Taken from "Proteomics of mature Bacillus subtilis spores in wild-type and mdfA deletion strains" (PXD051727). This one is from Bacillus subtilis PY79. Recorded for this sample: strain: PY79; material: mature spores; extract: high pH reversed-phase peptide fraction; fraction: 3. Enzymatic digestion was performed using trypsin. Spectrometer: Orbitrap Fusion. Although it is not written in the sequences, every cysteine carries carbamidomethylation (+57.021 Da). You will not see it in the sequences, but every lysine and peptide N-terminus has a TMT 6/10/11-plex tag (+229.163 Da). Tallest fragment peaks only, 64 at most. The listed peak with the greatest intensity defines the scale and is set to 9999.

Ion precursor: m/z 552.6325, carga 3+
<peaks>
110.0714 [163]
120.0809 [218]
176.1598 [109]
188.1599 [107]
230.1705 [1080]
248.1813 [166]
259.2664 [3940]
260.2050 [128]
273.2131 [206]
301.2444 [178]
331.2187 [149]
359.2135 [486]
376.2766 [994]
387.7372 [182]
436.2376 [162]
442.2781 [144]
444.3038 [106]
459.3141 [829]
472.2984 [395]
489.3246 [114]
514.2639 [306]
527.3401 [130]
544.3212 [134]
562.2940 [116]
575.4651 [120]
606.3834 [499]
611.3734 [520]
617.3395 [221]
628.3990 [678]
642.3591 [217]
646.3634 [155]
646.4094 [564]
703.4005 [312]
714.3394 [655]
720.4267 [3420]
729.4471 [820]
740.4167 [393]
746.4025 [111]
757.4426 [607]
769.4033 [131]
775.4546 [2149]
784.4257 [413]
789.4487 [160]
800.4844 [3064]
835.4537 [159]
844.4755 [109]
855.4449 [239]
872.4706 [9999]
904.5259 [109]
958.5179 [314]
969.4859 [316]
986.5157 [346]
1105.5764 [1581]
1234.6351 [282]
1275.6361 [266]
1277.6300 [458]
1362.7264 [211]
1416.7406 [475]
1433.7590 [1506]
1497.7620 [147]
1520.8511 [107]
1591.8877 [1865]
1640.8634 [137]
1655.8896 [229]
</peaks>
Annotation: 376.28 is y1+, 784.43 is y4+, 359.21 is b1+, 472.30 is b2+, 628.40 is b3+, 757.44 is b4+, 872.47 is b5+, 986.52 is b6+, 459.31 is y2-CH4SO+, 606.38 is y3-CH4SO+, 720.43 is y4-CH4SO+, 835.45 is y5-CH4SO+, 611.37 is b3-NH3+, 740.42 is b4-NH3+, 855.44 is b5-NH3+, 969.49 is b6-NH3+, 331.22 is a1+, 444.30 is a2+, 729.45 is a4+, 844.48 is a5+, 958.52 is a6+, 1655.89 is precursor+, 514.26 is internal-LREN[Deamidated], 120.08 is imm(F), 230.17 is intact tag
Interpretation: ELREN[Deamidated]NFM[Oxidation]K
Confidence: firm, 99%
Modifications: deamidation on N5 and oxidation on M8; Mass error: +0.1 ppm; Share of listed intensity explained: 53%; Bonds covered: 7 of 8; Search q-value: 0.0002; From protein: Large ribosomal subunit protein uL14 (rplN, P12875); Protein positions: 105-113; Protein's organism: Bacillus subtilis